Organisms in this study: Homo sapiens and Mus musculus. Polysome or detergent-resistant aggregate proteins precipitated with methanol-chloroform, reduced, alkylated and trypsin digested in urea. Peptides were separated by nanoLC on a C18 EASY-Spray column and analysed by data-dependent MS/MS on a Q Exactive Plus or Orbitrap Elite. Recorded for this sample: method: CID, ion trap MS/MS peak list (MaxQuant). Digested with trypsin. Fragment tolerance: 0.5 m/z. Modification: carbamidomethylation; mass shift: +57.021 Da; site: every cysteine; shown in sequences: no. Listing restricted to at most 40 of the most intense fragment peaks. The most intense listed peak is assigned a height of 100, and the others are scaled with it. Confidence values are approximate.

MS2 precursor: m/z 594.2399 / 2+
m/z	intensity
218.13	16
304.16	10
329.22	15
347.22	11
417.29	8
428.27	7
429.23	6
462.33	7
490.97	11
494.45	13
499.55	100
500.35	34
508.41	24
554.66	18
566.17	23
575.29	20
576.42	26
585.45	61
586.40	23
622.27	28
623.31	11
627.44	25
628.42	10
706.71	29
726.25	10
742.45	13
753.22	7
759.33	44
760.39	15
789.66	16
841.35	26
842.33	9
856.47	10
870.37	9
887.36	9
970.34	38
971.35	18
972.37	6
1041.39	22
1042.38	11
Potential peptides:
1. GDQQHCDEAK (prob. 99%)
PTMs: only the fixed ones; Formula: C45H70N16O20S; Calculated mass: 1186.4673 Da; Precursor mass error: -1.7 ppm; Cleavages seen: 8 of 9; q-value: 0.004; Order not fixed by the main ion series: G1-D2
Peaks accounted for:
218.13 → y(2)
329.22 → y(3)-H2O
347.22 → y(3)
429.23 → b(4)
462.33 → y(4)
508.41 → y(8)++
566.17 → b(5)
585.45 → p-H2O++
622.27 → y(5)
623.31 → y(5) 13C
726.25 → b(6)
759.33 → y(6)
760.39 → y(6) 13C
841.35 → b(7)
842.33 → b(7) 13C
870.37 → y(7)-NH3
887.36 → y(7)
970.34 → b(8)
971.35 → b(8) 13C
1041.39 → b(9)
1042.38 → b(9) 13C